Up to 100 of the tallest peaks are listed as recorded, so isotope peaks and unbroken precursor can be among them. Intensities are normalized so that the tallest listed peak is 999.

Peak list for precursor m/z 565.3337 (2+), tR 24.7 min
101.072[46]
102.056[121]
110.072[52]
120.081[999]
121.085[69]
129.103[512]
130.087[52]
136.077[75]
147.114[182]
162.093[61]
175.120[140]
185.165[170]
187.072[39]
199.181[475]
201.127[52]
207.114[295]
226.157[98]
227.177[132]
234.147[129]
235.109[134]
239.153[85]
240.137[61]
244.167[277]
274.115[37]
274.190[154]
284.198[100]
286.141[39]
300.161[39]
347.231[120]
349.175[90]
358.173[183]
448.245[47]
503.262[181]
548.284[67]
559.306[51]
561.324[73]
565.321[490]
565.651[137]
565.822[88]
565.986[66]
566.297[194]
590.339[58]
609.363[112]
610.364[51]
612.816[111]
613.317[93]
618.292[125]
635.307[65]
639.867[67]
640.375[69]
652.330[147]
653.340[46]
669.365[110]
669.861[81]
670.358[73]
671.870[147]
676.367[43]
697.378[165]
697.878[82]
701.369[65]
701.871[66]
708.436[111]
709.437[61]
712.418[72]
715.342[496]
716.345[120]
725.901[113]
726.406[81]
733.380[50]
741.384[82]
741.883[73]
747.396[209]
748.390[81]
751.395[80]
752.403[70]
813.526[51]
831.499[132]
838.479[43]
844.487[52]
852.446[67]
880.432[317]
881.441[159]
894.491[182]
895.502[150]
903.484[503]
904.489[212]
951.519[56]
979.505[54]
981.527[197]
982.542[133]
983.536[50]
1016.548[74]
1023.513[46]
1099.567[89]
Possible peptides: {"IIGVGEIVDSK": "99%"}
Modified residues: none | Molecular formula: C50H88N12O17 | Monoisotopic mass: 1128.6390 Da | Mass error: +12.2 ppm | Intensity explained: 23% | Bonds covered: 8 of 10 | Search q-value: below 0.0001 | From protein: HD/PDEase domain protein (DEACI_1275, A0A8S0VYY6) | Location: 238-248 | Organism: Acididesulfobacillus acetoxydans | Observed mass: 1128.653 Da | Order not shown by the fragments: G5-E6
Ion assignments: 129.103 [y1-H2O] | 903.484 [y9] | 199.181 [a2] | 904.489 [y9 iso1] | 747.396 [y7] | 147.114 [y1] | 227.177 [b2] | 234.147 [y2] | 102.056 [imm. E] | 284.198 [b3] | 349.175 [y3] | 561.324 [y5] | 130.087 [y1-NH3] | 448.245 [y4] | 286.141 [internal-VGE]
Looks chimeric with: SRGFGFVEVPDGEAAR/3 at m/z 565.29, with 175.120 [y1] | 503.262 [y5] | 618.292 [y6] | 652.330 [b6] | 715.342 [y7] | 751.395 [b7] | 880.432 [b8] | 979.505 [b9]

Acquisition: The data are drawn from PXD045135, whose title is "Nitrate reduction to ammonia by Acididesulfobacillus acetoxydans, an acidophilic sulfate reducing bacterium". In terms of species, the sample is from Acididesulfobacillus acetoxydans. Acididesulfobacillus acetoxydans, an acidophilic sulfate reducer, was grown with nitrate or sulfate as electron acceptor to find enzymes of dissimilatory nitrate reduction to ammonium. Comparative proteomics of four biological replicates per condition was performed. Sample conditions: strain: DSM 29876; material: cells; medium: anoxic basal medium with glycerol and yeast extract; time: mid-exponential phase; treatment: nitrate as electron acceptor (20 mM nitrate). The peptides come from proteins digested with trypsin. The instrument in this experiment was Orbitrap Exploris 480; ions were fragmented by HCD.